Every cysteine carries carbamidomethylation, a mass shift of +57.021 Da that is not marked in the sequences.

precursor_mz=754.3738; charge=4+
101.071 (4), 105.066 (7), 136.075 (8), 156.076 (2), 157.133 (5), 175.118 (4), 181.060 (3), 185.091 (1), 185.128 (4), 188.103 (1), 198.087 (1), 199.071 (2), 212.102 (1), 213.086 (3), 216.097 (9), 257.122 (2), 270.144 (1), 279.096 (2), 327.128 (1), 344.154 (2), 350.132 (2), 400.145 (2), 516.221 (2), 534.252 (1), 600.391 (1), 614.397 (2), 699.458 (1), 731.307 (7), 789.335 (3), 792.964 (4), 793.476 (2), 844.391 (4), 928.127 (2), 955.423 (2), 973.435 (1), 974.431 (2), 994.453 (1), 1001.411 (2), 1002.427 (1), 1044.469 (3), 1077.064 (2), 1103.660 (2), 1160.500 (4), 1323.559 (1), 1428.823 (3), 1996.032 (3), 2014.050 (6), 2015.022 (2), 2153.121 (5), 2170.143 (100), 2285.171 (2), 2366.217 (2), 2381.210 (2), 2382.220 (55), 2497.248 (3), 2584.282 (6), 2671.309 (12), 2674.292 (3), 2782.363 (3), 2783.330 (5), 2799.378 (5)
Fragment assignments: 175.118 -> y1, 600.391 -> y5, 699.458 -> y6, 1103.660 -> y10, 1428.823 -> y13, 792.964 -> y14²⁺, 2170.143 -> y19, 2285.171 -> y20, 2382.220 -> y21, 2497.248 -> y22, 2584.282 -> y23, 2671.309 -> y24, 2799.378 -> y25, 216.097 -> b2, 344.154 -> b3, 2153.121 -> y19-NH3, 1077.064 -> y19-NH3²⁺, 2782.363 -> y25-NH3, 198.087 -> b2-H2O, 199.071 -> b2-NH3, 327.128 -> b3-NH3, 188.103 -> a2, 157.133 -> int(LA-CO), 185.091 -> int(DP-CO), 185.128 -> int(LA), 212.102 -> int(PN), 213.086 -> int(DP), 257.122 -> int(QQ), 350.132 -> int(EGY), 101.071 -> imm. Q, 136.075 -> imm. Y
Plausible peptides:
1) SQQSSDPDPNCVDRPVEGYLAVAVVRR: 0.99
PTMs: only the fixed ones; Calculated monoisotopic mass: 3013.4676 Da; Precursor error: -0.5 ppm; Share of listed intensity explained: 77%; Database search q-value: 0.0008; From protein: Lactotransferrin (LTF, P02788); Protein positions: 436-462; Order taken from the database: S1-Q2, P9-D13, P15-E17, G18-A21, A23-R26

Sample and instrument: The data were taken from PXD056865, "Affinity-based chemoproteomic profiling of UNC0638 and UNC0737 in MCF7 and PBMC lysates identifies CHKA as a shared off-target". Sample from Homo sapiens. Conditions of this sample: strain: peripheral blood mononuclear cells; material: whole cell lysate; extract: affinity pull-down on immobilised UNC0965 (biotinylated UNC0638). Digestion was done with trypsin. Recorded on Q Exactive. Processing: isotope clusters collapsed and converted to charge 1; other peaks left as measured.